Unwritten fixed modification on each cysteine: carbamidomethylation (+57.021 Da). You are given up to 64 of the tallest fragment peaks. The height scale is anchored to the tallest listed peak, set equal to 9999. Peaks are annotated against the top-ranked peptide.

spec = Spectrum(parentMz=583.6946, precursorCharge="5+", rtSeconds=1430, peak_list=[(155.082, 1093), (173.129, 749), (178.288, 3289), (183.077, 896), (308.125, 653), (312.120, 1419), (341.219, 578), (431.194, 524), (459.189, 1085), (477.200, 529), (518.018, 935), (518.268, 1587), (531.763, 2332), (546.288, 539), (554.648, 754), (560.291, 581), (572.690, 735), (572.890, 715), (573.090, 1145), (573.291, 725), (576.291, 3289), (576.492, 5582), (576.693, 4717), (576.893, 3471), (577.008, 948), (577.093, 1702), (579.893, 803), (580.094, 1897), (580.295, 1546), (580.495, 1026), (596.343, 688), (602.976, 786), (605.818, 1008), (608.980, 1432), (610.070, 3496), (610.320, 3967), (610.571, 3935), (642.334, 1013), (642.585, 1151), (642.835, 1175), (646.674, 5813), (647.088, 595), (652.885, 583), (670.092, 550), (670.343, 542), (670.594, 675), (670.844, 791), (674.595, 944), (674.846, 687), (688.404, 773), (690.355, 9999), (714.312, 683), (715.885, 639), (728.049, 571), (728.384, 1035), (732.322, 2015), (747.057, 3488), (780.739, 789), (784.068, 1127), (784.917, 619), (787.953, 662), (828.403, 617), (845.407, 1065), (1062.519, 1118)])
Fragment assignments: y7 828.403; y9 1062.519; y9^2 531.763; y13^2 715.885; y16^3 608.980; y17^3 646.674; y18^3 690.355; y19^3 728.049; y20^3 747.057; y21^3 780.739; b4 477.200; b7 732.322; b8 845.407; b2-H2O 183.077; b3-H2O 312.120; b4-H2O 459.189; b7-H2O 714.312; p-H2O^5 579.893; p-NH3^5 580.094; p-NH3^5 M+1 580.295; p-NH3^5 M+2 580.495; y19^3 M+1 728.384
Assignment: EAEFPTGIMLEQHAIAIPHCEAIHAK isolated at M+1
Reliability: 85%
Modifications: only the fixed ones; Formula: C129H201N35O38S2; Protein match: PTS system galactitol-specific EIIA component (gatA, P69814); Organism: Escherichia coli; Neutral mass: 2913.437 Da (M+1 peak); Residues the ladder does not order: E1-F4, E11-H13, A14-I17, P18-H19, C20-K26

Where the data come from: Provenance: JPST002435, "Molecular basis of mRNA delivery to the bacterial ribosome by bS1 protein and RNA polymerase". The sample was prepared from Escherichia coli. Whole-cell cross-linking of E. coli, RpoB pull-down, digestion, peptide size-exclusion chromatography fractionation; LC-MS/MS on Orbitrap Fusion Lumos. The proteins had been digested by trypsin. The spectra come from Orbitrap Fusion Lumos, and fragmentation was by HCD.